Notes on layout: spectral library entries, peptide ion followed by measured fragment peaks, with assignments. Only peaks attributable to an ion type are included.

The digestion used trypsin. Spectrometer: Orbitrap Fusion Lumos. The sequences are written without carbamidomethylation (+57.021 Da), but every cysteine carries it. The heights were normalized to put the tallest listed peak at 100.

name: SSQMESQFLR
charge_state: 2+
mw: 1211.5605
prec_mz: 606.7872
mzs: [101.07,102.05,104.05,120.08,147.08,157.06,158.09,175.07,175.12,198.09,216.10,243.08,261.09,271.18,285.12,288.20,303.13,327.13,345.14,363.17,389.15,418.24,434.17,435.27,546.31,563.33,633.33,650.36,761.40,779.40,910.44,1020.49,1021.47,1038.50]
intensities: [39,5,1,1,13,7,2,8,20,3,9,4,2,2,10,9,11,2,1,2,2,3,2,15,3,12,3,63,7,78,100,36,21,16]
label: ["imm Q","imm E","imm M","imm F","a2","b2-H2O","y1-NH3","b2","y1","int(SQ-H2O)","int(SQ)","int(ME-H2O)","int(ME)","y2-NH3","b3-H2O","y2","b3","int(ESQ-H2O)","int(ESQ)","int(SQF)","int(QME)","y3-NH3","b4","y3","y4-NH3","y4","y5-NH3","y5","y6-H2O","y6","y7","y8-H2O","y8-NH3","y8"]
Confidence: firm, 99%